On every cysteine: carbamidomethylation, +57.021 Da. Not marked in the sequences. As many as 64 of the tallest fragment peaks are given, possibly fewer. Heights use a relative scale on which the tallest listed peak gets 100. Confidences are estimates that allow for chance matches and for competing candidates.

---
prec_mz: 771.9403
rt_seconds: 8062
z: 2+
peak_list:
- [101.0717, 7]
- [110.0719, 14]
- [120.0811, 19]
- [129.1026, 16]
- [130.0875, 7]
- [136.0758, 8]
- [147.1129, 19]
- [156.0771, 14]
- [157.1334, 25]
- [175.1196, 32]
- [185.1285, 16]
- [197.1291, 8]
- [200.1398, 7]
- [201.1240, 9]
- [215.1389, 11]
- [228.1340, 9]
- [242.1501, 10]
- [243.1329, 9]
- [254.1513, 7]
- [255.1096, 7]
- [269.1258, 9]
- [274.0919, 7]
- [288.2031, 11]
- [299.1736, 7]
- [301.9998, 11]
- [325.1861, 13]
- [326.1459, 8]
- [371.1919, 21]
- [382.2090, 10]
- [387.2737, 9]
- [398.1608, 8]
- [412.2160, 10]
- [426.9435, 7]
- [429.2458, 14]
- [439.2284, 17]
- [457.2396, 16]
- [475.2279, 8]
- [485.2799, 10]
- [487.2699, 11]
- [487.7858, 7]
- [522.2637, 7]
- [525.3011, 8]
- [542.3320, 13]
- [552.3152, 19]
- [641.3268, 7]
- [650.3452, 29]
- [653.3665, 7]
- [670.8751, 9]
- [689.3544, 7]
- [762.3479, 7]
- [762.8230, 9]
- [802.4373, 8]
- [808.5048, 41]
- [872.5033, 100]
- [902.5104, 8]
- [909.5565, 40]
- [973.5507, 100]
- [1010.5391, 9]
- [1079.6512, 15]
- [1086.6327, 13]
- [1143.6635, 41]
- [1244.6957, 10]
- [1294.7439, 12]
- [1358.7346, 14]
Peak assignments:
101.0717  immonium Q
157.1334  a2
175.1196  y1
185.1285  b2
197.1291  int IT-H2O
200.1398  int QV-CO
215.1389  int IT
228.1340  int QV
242.1501  b3
288.2031  y2
299.1736  b4
382.2090  b5-H2O
387.2737  y3
429.2458  a6
439.2284  b6-H2O
457.2396  b6
487.2699  y8 2+
552.3152  b7-H2O
653.3665  b8-H2O
670.8751  y13-H2O 2+
808.5048  y7-CH4SO
872.5033  y7
909.5565  y8-CH4SO
973.5507  y8
1010.5391  b11-H2O
1079.6512  y10-CH4SO
1086.6327  y9
1143.6635  y10
1244.6957  y11
1294.7439  y13-CH4SO
1358.7346  y13
Possible sequences:
1) IAGGTGITPM[+15.9949]LQVIR, probability 80%
2) IAGGTGITP[+15.9949]MLQVIR, probability 15%

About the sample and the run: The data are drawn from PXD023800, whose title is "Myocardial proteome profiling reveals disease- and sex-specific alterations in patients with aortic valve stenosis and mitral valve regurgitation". The sample was prepared from Homo sapiens. Sample details: run type: pooled QC; method: Q Exactive HF-X, label-free data-dependent acquisition, unfractionated. The sample was digested using trypsin. Frag. method: HCD.